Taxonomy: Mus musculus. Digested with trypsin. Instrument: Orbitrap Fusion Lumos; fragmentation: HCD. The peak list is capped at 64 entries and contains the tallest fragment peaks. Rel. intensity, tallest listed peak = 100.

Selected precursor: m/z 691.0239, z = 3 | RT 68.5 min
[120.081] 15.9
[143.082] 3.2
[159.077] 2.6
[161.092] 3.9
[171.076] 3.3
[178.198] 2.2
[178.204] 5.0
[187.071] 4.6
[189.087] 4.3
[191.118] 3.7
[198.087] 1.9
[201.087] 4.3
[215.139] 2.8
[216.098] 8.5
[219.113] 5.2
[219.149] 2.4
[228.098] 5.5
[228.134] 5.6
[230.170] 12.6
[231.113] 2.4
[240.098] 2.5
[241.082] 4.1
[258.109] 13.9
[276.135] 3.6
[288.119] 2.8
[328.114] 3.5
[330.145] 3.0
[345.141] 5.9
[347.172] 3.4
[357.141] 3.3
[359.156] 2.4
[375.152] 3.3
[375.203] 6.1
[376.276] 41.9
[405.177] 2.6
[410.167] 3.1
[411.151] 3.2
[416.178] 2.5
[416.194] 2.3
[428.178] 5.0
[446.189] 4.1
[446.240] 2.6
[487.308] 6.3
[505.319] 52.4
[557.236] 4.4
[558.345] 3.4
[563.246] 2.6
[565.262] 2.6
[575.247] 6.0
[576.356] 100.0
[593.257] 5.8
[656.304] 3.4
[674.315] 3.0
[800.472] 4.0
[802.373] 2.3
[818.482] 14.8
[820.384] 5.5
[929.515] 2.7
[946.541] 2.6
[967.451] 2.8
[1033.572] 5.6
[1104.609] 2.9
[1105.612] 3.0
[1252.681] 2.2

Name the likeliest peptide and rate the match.
STGEAFVQFASQEIAEK(+229.16)
Probability correct: 99%

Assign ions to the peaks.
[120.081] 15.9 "Imm-F"
[143.082] 3.2 "?"
[159.077] 2.6 "TG internal"
[161.092] 3.9 "a(2)"
[171.076] 3.3 "b(2)-H2O"
[178.198] 2.2 "?"
[178.204] 5.0 "?"
[187.071] 4.6 "GE internal"
[189.087] 4.3 "b(2)"
[191.118] 3.7 "AF-CO internal"
[198.087] 1.9 "SQ-H2O internal"
[201.087] 4.3 "EA internal"
[215.139] 2.8 "?"
[216.098] 8.5 "SQ internal"
[219.113] 5.2 "AF internal"
[219.149] 2.4 "?"
[228.098] 5.5 "b(3)-H2O"
[228.134] 5.6 "VQ internal"
[230.170] 12.6 "cleaved tag"
[231.113] 2.4 "?"
[240.098] 2.5 "QE-H2O internal"
[241.082] 4.1 "?"
[258.109] 13.9 "QE internal"
[276.135] 3.6 "QF internal"
[288.119] 2.8 "TGE internal"
[328.114] 3.5 "?"
[330.145] 3.0 "?"
[345.141] 5.9 "SQE internal"
[347.172] 3.4 "QFA internal"
[357.141] 3.3 "b(4)-H2O"
[359.156] 2.4 "TGEA internal"
[375.152] 3.3 "b(4)"
[375.203] 6.1 "FVQ internal"
[376.276] 41.9 "y(1)"
[405.177] 2.6 "GEAF internal"
[410.167] 3.1 "?"
[411.151] 3.2 "?"
[416.178] 2.5 "ASQE internal"
[416.194] 2.3 "?"
[428.178] 5.0 "b(5)-H2O"
[446.189] 4.1 "b(5)"
[446.240] 2.6 "AFVQ internal"
[487.308] 6.3 "y(2)-H2O"
[505.319] 52.4 "y(2)"
[557.236] 4.4 "?"
[558.345] 3.4 "y(3)-H2O"
[563.246] 2.6 "?"
[565.262] 2.6 "a(6)"
[575.247] 6.0 "b(6)-H2O"
[576.356] 100.0 "y(3)"
[593.257] 5.8 "b(6)"
[656.304] 3.4 "?"
[674.315] 3.0 "b(7)-H2O"
[800.472] 4.0 "y(5)-H2O"
[802.373] 2.3 "b(8)-H2O"
[818.482] 14.8 "y(5)"
[820.384] 5.5 "b(8)"
[929.515] 2.7 "y(6)-NH3"
[946.541] 2.6 "y(6)"
[967.451] 2.8 "b(9)"
[1033.572] 5.6 "y(7)"
[1104.609] 2.9 "y(8)"
[1105.612] 3.0 "y(8) 13C"
[1252.681] 2.2 "?"

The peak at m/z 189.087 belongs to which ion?
m/z 189.087 is due to b(2), that is, the first 2 residues (ST), charge 1+.

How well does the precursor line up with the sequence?
Error in ppm: +1.3 (calculated m/z 691.0230).

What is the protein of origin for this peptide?
Heterogeneous nuclear ribonucleoprotein H (Hnrnph1, O35737), residues 151 to 167 (shared; other genes: 1).